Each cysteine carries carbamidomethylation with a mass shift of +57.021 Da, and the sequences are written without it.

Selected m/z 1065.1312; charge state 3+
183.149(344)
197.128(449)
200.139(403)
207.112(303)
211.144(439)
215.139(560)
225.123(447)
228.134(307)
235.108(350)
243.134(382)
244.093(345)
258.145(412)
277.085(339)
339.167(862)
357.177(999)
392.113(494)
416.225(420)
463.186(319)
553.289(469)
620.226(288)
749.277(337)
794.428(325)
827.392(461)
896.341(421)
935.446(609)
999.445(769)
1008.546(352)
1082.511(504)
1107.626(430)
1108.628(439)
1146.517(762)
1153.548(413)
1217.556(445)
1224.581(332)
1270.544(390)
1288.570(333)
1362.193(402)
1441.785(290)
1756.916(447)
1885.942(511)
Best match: M(ox)EDVEEFFNLASNEAYAAFGDGSM(ox)FIEK
Match probability: 90%
Modifications: oxidation on M1 and oxidation on M24
Formula: C141H201N31O50S2
Precursor error: +4.3 ppm
Explained intensity: 34%
Cleavages seen: 11 of 27
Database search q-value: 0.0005
Order taken from the database: M1-E2, V4-E5, F8-L10, A11-Y16, G20-D21, G22-K28
Marked peaks: 827.39 (y7), 999.45 (y9), 1146.52 (y10), 1217.56 (y11), 1288.57 (y12), 277.09 (b2), 392.11 (b3), 620.23 (b5), 749.28 (b6), 896.34 (b7), 1270.54 (b10), 258.15 (y2-H2O), 935.45 (y9-CH4SO)

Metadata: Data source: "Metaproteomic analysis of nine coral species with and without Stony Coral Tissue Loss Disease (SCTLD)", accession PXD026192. Peptides were produced with trypsin as the protease. The instrument was Orbitrap Fusion Lumos.